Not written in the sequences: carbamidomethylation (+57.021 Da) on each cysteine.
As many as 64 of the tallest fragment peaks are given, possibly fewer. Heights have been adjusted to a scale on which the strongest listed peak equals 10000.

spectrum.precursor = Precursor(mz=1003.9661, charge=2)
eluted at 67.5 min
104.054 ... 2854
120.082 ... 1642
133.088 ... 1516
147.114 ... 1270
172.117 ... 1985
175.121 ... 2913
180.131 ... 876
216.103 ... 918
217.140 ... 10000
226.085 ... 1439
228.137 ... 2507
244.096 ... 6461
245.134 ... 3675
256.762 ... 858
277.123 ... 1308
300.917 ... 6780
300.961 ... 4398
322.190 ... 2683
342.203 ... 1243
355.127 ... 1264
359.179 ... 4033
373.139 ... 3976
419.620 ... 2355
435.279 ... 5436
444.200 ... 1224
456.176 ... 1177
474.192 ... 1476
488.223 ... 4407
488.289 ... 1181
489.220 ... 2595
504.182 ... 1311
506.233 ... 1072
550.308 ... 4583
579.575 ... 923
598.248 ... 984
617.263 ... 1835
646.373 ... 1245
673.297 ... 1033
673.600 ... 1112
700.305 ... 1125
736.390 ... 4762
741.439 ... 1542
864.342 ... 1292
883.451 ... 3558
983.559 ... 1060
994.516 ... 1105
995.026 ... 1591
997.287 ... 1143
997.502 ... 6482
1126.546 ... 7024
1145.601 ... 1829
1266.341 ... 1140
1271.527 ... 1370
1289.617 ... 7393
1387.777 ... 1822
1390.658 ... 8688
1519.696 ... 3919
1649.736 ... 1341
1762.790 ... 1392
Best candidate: MLNEETYENFWDLFR
Probability correct: 0.99
Formula: C92H127N21O28S | Bond coverage: 13 of 14 | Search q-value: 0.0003 | Neutral mass: 2005.918 Da
Peak identities:
104.054 → Imm-M
120.082 → Imm-F
175.121 → y1
217.140 → a2
226.085 → int NE-H2O
228.137 → int LN
244.096 → int NE
245.134 → b2
322.190 → y2
355.127 → int NEE-H2O
359.179 → b3
373.139 → int NEE
435.279 → y3
474.192 → int NEET
488.223 → b4
550.308 → y4
617.263 → b5
700.305 → b6-H2O
736.390 → y5
864.342 → b7-NH3
883.451 → y6
997.502 → y7
1126.546 → y8
1271.527 → b10
1289.617 → y9
1390.658 → y10
1519.696 → y11
1762.790 → y13

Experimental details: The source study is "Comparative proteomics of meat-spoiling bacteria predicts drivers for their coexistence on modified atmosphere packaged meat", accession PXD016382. Conditions of this sample: material: bacterial cells; medium: meat simulation medium; time: exponential growth phase. Digestion: trypsin. Fragmentation by HCD; spectra measured on Q Exactive HF-X.